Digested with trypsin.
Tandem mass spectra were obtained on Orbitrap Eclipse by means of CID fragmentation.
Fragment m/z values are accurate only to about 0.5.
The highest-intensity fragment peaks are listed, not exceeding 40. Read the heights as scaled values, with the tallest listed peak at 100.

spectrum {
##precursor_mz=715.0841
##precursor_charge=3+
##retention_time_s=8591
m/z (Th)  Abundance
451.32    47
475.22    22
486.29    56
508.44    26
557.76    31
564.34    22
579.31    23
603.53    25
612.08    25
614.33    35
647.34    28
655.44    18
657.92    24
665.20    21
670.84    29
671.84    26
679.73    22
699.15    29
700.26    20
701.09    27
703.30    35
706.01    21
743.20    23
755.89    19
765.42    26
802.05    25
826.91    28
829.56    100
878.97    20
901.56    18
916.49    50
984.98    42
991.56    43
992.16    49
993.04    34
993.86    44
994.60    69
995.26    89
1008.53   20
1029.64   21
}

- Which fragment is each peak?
  y4 = 486.29 | b7²⁺ = 508.44 | b8²⁺ = 557.76 | b9²⁺ = 614.33 | b3 = 647.34 | b10²⁺ = 657.92 | b12-H2O²⁺ = 755.89 | b12²⁺ = 765.42 | y15²⁺ = 826.91 | y7 or b13²⁺ = 829.56 | y8 = 916.49 | b16²⁺ = 984.98 | y9 = 1029.64

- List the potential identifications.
  1) (+304.21)-ADRTPLGVLSTLEPLTR (99%)

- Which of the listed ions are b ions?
  b3, b7, b8, b9, b10, b12 and b16.

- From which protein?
  Ras and Rab interactor-like protein (RINL, Q6ZS11), residues 26 to 42.

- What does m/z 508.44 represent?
  m/z 508.44 is b7²⁺: the first 7 residues (ADRTPLG), charge 2+.